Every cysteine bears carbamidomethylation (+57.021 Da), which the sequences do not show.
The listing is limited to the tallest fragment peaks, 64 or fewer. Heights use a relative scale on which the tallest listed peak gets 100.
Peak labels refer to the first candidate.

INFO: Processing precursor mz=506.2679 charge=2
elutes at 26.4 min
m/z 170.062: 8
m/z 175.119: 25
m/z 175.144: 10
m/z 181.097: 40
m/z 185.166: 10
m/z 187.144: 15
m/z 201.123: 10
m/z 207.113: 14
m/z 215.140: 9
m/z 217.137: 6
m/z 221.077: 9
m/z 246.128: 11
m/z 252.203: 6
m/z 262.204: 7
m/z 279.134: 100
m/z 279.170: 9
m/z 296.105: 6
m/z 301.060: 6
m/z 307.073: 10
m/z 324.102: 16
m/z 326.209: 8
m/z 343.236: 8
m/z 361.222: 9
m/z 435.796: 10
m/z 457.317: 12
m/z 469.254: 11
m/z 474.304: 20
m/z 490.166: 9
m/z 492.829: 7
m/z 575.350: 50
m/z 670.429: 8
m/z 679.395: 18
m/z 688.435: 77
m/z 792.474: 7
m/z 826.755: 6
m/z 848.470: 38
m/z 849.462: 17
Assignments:
175.119	y1+ +R
361.222	y3+ +SV
474.304	y4+ +I
575.350	y5+ +T
688.435	y6+ +L
848.470	y7+ +C
324.102	b2+ +YC
279.170	y5-H2O++
670.429	y6-H2O+
296.105	a2+
187.144	int(LT-CO)
201.123	int(IS)
215.140	int(LT)
Proposed peptides: {"YCLTISVR": 0.99}
PTMs: only the fixed ones
Monoisotopic mass: 1010.5219 Da
Precursor mass error: -0.6 ppm
Matched intensity: 46%
Bonds covered: 6 of 7
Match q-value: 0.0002

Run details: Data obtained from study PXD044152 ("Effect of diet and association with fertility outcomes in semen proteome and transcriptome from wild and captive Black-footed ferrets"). The sample is from Mustela nigripes. Semen from wild and captive black-footed ferrets kept on different diets (wild prairie dog diet, control horsemeat diet, vitamin E supplemented diet, carcass diet) was profiled by proteomics and transcriptomics to explore links between diet, captivity and fertility. For proteomics, semen from animals of the same diet group was pooled because protein amounts were small. Sample details: material: semen (pooled by diet group); method: C18 nanoLC 60 min, Orbitrap Exploris 480, data-dependent acquisition. Proteins were subjected to digestion with trypsin.